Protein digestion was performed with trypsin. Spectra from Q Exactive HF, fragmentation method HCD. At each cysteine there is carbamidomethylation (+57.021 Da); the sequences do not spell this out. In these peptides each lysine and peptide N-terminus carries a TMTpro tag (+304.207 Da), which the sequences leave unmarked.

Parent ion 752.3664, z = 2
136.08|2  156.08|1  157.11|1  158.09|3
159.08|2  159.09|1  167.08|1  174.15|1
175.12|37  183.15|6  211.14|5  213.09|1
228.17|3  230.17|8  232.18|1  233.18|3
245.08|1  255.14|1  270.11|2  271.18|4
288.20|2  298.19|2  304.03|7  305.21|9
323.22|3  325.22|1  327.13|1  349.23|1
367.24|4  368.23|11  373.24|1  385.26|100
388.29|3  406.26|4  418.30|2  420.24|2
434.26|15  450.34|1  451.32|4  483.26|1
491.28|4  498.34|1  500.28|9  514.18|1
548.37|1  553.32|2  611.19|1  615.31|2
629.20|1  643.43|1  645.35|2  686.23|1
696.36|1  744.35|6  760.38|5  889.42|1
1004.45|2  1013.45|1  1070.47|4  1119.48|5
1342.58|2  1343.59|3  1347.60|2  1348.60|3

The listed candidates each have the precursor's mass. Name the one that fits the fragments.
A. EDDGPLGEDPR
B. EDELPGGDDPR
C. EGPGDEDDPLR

Answer: C

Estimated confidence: confident
Explained peaks:
157.11,y1-H2O
158.09,y1-NH3
175.12,y1
183.15,internal PL-CO
211.14,internal PL
213.09,internal DP
245.08,internal DE
270.11,internal PGD
271.18,y2-NH3
288.20,y2
305.21,cleaved tag
327.13,internal GPGD
367.24,y3-H2O
368.23,y3-NH3
385.26,y3
406.26,a1
434.26,b1
483.26,y4-NH3
491.28,b2
500.28,y4
514.18,internal PGDED
615.31,y5
629.20,internal PGDEDD
645.35,b4
744.35,y6
760.38,b5
889.42,b6
1004.45,b7
1013.45,y9
1070.47,y10
1119.48,b8